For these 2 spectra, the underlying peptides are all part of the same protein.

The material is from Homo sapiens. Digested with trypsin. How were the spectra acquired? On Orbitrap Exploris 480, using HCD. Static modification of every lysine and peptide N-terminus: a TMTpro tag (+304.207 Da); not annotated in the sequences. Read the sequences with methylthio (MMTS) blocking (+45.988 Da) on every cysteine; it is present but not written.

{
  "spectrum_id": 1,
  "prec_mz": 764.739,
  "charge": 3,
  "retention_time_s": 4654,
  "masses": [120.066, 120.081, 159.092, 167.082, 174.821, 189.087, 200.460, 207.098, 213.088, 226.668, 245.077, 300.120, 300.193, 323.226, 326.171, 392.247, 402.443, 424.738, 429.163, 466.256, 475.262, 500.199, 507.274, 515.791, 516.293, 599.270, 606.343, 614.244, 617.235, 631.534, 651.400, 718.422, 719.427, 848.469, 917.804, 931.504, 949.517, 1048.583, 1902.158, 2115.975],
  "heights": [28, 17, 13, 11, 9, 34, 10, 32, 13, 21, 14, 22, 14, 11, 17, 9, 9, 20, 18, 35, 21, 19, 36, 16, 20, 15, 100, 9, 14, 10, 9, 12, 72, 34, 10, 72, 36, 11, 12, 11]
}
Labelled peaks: b3 = 606.34; b4 = 719.43; b6-H2O = 931.50; b6 = 949.52; b2 = 507.27; b5 = 848.47; y2-H2O = 189.09; y2 = 207.10; y1 = 120.07; int. PSD = 300.12; int. PSDEA = 500.20; int. PSDE = 429.16; int. PSDEAV = 599.27; int. DE = 245.08; int. TVV = 300.19; b7 = 1048.58; b1 = 392.25
First choice: SDVLETVVLINPSDEAVST
Reliability: 99%

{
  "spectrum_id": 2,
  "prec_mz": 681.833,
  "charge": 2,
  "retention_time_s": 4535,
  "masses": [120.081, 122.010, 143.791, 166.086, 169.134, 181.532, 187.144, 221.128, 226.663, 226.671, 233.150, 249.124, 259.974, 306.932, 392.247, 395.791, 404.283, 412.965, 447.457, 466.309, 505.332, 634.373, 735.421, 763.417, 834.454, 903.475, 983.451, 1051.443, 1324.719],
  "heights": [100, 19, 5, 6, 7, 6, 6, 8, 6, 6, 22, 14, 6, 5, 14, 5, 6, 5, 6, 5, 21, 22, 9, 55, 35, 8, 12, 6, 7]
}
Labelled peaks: imm. F = 120.08; b4 = 763.42; b5 = 834.45; y2 = 233.15; b3 = 634.37; b2 = 505.33; b1 = 392.25; int. FT = 249.12; b6 = 983.45; a4 = 735.42; int. FT-CO = 221.13
First choice: SIEEACFTL
Reliability: 99%

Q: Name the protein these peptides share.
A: Microtubule-associated protein 1B (MAP1B, P46821).